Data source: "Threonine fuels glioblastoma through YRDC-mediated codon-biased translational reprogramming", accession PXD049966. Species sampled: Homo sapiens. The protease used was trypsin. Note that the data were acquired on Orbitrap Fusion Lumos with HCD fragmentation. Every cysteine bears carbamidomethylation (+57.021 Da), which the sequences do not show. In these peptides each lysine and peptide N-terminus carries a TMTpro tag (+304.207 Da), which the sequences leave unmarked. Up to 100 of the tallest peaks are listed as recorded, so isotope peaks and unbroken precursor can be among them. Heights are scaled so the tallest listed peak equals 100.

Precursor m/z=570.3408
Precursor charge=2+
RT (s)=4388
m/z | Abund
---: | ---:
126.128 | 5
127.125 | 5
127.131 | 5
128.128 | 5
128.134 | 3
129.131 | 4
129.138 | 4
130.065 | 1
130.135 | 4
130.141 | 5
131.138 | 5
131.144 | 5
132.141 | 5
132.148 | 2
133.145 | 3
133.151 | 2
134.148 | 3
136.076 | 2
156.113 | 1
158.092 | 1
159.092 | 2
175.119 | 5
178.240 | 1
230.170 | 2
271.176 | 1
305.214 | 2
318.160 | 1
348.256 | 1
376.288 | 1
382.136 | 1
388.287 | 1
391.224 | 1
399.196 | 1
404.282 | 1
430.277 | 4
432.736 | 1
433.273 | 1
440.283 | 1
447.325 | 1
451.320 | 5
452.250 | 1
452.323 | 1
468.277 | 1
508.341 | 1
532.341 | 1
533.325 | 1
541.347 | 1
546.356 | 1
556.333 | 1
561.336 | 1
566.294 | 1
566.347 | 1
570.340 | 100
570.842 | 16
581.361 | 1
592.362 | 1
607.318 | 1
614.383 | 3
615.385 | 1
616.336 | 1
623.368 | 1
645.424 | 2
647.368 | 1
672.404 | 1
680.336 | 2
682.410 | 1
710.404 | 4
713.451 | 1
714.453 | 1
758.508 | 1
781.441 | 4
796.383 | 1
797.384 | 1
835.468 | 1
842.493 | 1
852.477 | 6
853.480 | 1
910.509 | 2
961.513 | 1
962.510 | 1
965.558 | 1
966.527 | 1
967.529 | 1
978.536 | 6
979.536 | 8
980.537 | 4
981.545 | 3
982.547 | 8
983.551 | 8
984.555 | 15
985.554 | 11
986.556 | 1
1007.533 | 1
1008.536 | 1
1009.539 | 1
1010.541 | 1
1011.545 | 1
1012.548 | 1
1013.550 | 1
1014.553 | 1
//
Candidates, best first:
* YLEAAIR (70%)
* YIEAAIR (20%)
The sequence fits with Ile and with Leu.
Measured neutral mass: 1138.667 Da
What each peak is for the leading candidate: {"570.34": "parent^2+", "570.84": "parent^2+ M+1", "852.48": "b5", "127.13": "reporter", "130.14": "reporter", "132.14": "reporter", "131.14": "reporter", "128.13": "reporter", "126.13": "reporter", "131.14": "reporter", "127.13": "reporter", "175.12": "y1", "129.13": "reporter", "130.14": "reporter", "710.40": "b3", "430.28": "y4", "781.44": "b4", "129.14": "reporter", "128.13": "reporter", "134.15": "reporter", "133.15": "reporter", "133.15": "reporter", "132.15": "reporter", "305.21": "intact tag", "136.08": "Imm-Y", "965.56": "b6", "468.28": "b1", "672.40": "y6", "581.36": "b2", "271.18": "y2-NH3", "158.09": "y1-NH3", "561.34": "parent-H2O^2+", "853.48": "b5 M+1", "682.41": "a3", "440.28": "a1"}